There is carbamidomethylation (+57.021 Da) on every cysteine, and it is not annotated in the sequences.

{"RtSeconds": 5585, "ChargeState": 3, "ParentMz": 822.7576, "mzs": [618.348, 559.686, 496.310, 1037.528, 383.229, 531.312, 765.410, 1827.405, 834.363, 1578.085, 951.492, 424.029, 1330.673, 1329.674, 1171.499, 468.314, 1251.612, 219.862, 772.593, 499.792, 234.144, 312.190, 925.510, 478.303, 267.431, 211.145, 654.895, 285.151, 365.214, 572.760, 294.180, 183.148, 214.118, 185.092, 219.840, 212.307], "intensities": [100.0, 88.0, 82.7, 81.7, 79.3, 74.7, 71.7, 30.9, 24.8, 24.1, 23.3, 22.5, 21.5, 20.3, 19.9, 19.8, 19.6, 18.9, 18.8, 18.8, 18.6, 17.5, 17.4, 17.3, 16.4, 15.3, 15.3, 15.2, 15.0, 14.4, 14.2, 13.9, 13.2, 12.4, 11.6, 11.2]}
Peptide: PLTALPFTTGSQDVSNAFSPSISK as its M+1 isotope
Confidence: 90%
Close rivals: none found
Calculated monoisotopic mass: 2464.2486 Da
Explained intensity: 63%
Backbone bonds with an ion: 11 of 23
From protein: SEC23-interacting protein (SEC23IP, Q9Y6Y8)
Position in protein: 116-139
Organism: Homo sapiens
Order not shown by the fragments: P1-L2, P6-Q12, S15-A17, P20-I22, S23-K24
Annotated peaks:
y_6 618.35
b_5 496.31
y_10 1037.53
b_4 383.23
y_5 531.31
y_7 765.41
b_13+i 1330.67
b_13 1329.67
a_5 468.31
y_12 1251.61
y_2 234.14
b_3 312.19
b_5-H2O 478.30
b_2 211.15
b_4-H2O 365.21
b_3-H2O 294.18
a_2 183.15
internal SP 185.09

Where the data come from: Organism: Homo sapiens. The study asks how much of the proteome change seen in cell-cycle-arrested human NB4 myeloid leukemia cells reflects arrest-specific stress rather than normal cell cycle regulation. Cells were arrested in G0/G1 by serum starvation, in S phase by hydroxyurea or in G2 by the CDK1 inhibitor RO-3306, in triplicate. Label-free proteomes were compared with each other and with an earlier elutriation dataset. Recorded for this sample: strain: NB4; material: cells; medium: RPMI-1640; method: label-free nanoLC-MS/MS, Q Exactive, Top10 HCD. Digestion was done with trypsin. Precursors were fragmented using HCD.